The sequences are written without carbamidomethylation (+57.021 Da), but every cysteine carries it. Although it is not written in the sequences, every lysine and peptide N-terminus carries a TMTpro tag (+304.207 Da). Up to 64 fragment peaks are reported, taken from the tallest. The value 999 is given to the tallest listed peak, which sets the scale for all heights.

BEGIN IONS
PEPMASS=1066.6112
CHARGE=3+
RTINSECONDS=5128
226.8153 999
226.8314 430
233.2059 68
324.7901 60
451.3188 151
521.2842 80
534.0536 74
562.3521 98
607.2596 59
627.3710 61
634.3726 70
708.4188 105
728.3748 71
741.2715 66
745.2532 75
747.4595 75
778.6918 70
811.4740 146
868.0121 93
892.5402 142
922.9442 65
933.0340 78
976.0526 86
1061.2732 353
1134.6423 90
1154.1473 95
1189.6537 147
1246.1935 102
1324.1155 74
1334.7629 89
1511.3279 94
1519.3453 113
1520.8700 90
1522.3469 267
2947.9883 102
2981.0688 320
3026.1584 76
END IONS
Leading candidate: SELLEANQKLESLNQALEQK - firm, 99%
Calculated monoisotopic mass: 3196.8125 Da
Explained intensity: 23%
Protein: histidine kinase (Bd3750, Q6MH15)
Position in protein: 228-247
Species: Bdellovibrio bacteriovorus
Measured neutral mass: 3196.812 Da
Residues whose order the peaks leave open: S1-E2, E5-K9, N14-Q15, A16-L17, E18-Q19
Matched peaks:
- 451.32: y1+
- 521.28: b2+
- 562.35: y2-NH3+
- 634.37: b3+
- 708.42: y3+
- 747.46: b4+
- 811.47: b9++
- 868.01: b10++
- 892.54: y5+
- 976.05: b12++
- 1134.64: y7+
- 1334.76: y9+

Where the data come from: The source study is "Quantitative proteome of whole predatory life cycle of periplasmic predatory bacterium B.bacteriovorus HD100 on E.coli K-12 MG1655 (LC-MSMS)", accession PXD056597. The sample was prepared from Bdellovibrio bacteriovorus HD100. Experimental condition: strain: HD100 and K-12 MG1655; material: cell pellet; genotype: wild type; medium: Ca/HEPES buffer. The proteins had been digested by trypsin. Tandem mass spectra were obtained on Orbitrap Fusion Lumos.